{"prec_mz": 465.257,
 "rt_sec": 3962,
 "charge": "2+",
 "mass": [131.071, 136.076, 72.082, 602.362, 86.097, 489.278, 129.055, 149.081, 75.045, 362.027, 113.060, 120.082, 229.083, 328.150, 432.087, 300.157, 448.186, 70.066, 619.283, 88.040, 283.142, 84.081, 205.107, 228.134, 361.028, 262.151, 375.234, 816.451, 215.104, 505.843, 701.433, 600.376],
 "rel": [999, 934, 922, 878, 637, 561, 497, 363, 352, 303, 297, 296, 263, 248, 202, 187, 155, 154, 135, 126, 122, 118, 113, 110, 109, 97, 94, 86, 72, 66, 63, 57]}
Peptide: (+42.01)-ADVINISR (almost certain)
Mods: acetylation on the N-terminus
Elemental formula: C39H68N12O14
Monoisotopic mass: 928.4978 Da
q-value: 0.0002
Taxon: Plasmodium falciparum
Observed mass: 928.499 Da
Order not shown by the fragments: S7-R8
Explained peaks:
mz,ion
72.082,immonium V
86.097,immonium L/I
88.040,immonium D
215.104,internal DV
228.134,internal IN
229.083,b(2)
262.151,y(2)
300.157,a(3)
328.150,b(3)
375.234,y(3)
489.278,y(4)
602.362,y(5)
701.433,y(6)
816.451,y(7)

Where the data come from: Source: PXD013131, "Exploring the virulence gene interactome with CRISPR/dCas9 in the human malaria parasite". The sample derives from Plasmodium falciparum 3D7. Recorded for this sample: strain: 3D7. The digestion used trypsin. Spectra from Q Exactive HF-X, fragmentation method HCD.